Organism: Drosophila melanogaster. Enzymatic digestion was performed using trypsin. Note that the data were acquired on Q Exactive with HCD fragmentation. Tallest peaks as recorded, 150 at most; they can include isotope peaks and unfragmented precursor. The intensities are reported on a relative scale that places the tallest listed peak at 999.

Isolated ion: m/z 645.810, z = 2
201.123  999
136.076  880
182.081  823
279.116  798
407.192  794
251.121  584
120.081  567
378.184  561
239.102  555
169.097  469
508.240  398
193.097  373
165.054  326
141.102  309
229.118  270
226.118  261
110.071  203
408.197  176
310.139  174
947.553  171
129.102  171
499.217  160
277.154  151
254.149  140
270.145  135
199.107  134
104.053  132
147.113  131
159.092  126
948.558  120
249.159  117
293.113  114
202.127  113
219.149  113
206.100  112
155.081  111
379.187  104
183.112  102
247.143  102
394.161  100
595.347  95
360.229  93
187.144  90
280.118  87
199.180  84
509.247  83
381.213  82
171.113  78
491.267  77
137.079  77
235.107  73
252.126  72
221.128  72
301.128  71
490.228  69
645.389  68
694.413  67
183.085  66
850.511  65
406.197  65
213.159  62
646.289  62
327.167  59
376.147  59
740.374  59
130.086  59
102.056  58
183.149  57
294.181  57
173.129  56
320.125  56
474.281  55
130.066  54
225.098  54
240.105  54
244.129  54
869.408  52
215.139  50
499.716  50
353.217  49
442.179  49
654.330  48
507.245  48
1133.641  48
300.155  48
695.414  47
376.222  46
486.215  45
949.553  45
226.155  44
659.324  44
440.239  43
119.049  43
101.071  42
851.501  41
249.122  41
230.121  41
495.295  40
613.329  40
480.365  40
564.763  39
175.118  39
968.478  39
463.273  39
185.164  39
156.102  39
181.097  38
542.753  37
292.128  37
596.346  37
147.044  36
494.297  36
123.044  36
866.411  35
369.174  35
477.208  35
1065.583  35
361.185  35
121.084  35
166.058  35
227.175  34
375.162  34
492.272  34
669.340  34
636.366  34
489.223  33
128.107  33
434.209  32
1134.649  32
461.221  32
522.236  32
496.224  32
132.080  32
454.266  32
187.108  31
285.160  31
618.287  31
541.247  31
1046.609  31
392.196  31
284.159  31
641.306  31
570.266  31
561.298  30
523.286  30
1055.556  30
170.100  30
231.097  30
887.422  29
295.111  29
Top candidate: MFVLYETPAGY
Assignment confidence: confident
Chemical formula: C62H87N11O17S | Calculated mass: 1289.6002 Da | Explained intensity: 58% | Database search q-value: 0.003 | Measured neutral mass: 1289.605 Da | Cleavage: one end was not made by the enzyme
Ions assigned:
- imm(Y), 136.076
- y1, 182.081
- b2, 279.116
- y4, 407.192
- a2, 251.121
- imm(F), 120.081
- b3, 378.184
- y2, 239.102
- internal-PA, 169.097
- y5, 508.240
- internal-PA-CO, 141.102
- internal-PAG, 226.118
- y4 M+1, 408.197
- y3, 310.139
- internal-LY, 277.154
- internal-TPA, 270.145
- internal-TP, 199.107
- imm(M), 104.053
- internal-LY-CO, 249.159
- internal-YE, 293.113
- internal-FV-CO, 219.149
- b3 M+1, 379.187
- internal-FV, 247.143
- internal-YET, 394.161
- internal-FVL, 360.229
- b2 M+1, 280.118
- y5 M+1, 509.247
- internal-TP-CO, 171.113
- b4, 491.267
- imm(Y) M+1, 137.079
- a2 M+1, 252.126
- y5-H2O, 490.228
- y1 M+1, 183.085
- internal-LYE, 406.197
- internal-VL, 213.159
- internal-TPAG, 327.167
- internal-YET-H2O, 376.147
- imm(E), 102.056
- y2 M+1, 240.105
- b5, 654.330
- internal-LYET, 507.245
- internal-VLY, 376.222
- a4, 463.273
- internal-VL-CO, 185.164
- internal-TP-H2O, 181.097
- y3-H2O, 292.128
- b7-H2O, 866.411
- imm(F) M+1, 121.084
- b4 M+1, 492.272
- internal-PA M+1, 170.100
- internal-ET, 231.097